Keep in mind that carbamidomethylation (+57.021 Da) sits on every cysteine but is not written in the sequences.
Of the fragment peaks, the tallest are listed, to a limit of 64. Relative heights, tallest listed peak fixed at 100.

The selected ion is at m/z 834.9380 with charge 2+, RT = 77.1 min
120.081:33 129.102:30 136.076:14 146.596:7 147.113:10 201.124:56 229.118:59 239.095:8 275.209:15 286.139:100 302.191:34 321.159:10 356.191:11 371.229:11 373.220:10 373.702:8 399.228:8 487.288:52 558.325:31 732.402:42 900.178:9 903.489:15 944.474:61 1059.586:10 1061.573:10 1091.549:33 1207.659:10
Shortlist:
* DIGLFGVYM[Oxidation]VAPDKK, probability 99%
Calculated monoisotopic mass: 1667.8593 Da | Precursor error: +1.3 ppm | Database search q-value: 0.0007 | Protein's organism: Phaeodactylum tricornutum | Neutral mass: 1667.861 Da | Stretches of unproven order: D1-I2, F5-V10, P12-D13
Peak labels:
120.081,imm F
129.102,y_1-H2O
136.076,imm Y
147.113,y_1
201.124,a_2
229.118,b_2
275.209,y_2
286.139,b_3
371.229,a_4
399.228,b_4
487.288,y_4
558.325,y_5
903.489,y_8-CH4SO
1059.586,y_10-CH4SO

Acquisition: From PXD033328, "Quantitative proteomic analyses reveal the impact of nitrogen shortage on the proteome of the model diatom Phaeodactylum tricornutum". Source species: Phaeodactylum tricornutum. Sample details: strain: Pt1 CCMP2561; material: cells; time: 7 days. The sample was digested using trypsin. Spectra were acquired by HCD fragmentation; the instrument was Q Exactive HF.